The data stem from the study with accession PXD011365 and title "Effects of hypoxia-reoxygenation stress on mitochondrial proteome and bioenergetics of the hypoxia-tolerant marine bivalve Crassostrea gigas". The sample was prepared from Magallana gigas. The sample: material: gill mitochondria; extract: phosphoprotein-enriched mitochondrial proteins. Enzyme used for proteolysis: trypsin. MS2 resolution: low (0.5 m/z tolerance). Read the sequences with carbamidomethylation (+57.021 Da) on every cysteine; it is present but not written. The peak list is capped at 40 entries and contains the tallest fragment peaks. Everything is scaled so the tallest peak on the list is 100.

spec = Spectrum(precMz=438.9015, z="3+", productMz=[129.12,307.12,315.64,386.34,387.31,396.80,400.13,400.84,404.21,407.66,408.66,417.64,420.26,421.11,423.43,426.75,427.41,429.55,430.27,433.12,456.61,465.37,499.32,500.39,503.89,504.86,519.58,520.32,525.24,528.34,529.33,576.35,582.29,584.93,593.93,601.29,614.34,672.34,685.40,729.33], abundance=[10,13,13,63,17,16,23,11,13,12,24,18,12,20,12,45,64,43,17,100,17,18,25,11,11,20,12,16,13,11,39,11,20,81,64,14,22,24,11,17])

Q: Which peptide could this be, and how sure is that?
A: KEEKDADIPAAK, probability 99%

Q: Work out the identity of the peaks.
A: [(129.12, "y1-H2O"), (315.64, "b5^2"), (386.34, "y4"), (400.84, "y8^2"), (408.66, "b7^2"), (433.12, "prec-H2O^3"), (499.32, "y5"), (500.39, "y5 iso1"), (504.86, "b9-H2O^2"), (529.33, "y10^2"), (584.93, "b11^2"), (593.93, "y11^2"), (614.34, "y6"), (685.40, "y7")]

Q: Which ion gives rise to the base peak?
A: m/z 433.12, ion prec-H2O^3, the whole peptide after loss of water.

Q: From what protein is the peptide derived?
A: Trimeric intracellular cation channel type B (CGI_10015145, K1QVR4), residues 267 to 278 (shared; other genes: 2).

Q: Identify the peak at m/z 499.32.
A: The peak at m/z 499.32 belongs to y5, i.e. the last 5 residues (IPAAK), charge 1+.

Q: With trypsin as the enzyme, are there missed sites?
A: 2 left uncut: after K1 and K4.